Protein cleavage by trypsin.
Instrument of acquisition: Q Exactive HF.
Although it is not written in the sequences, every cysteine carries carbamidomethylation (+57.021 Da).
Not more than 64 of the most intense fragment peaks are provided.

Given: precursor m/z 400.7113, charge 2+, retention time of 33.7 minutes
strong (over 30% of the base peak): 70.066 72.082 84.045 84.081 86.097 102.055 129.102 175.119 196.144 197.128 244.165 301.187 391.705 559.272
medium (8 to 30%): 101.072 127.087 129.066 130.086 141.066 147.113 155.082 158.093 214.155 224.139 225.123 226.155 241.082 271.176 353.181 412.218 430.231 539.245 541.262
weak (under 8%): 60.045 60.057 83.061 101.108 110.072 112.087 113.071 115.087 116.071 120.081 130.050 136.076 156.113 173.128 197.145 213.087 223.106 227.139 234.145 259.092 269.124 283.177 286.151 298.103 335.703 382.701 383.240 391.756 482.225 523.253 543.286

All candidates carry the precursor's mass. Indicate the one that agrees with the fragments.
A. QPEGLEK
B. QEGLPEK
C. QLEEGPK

Answer: C

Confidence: very strong, 99%
Explained peaks: 70.07 -> immonium P; 86.10 -> immonium L/I; 301.19 -> y3; 391.71 -> parent-18^2+; 102.06 -> immonium E; 84.08 -> immonium K-17; 84.05 -> immonium E-18; 129.10 -> y1-18; 244.17 -> y2; 559.27 -> y5; 539.25 -> b5-18; 541.26 -> y5-18; 147.11 -> y1; 224.14 -> b2-18; 430.23 -> y4; 412.22 -> y4-18; 225.12 -> b2-17; 130.09 -> y1-17; 214.16 -> a2; 353.18 -> b3-18; 226.16 -> y2-18; 101.07 -> a1; 155.08 -> internal GP; 127.09 -> internal GP-28; 241.08 -> internal EE-18; 482.23 -> b4-18; 101.11 -> immonium K; 283.18 -> y3-18; 259.09 -> internal EE; 227.14 -> y2-17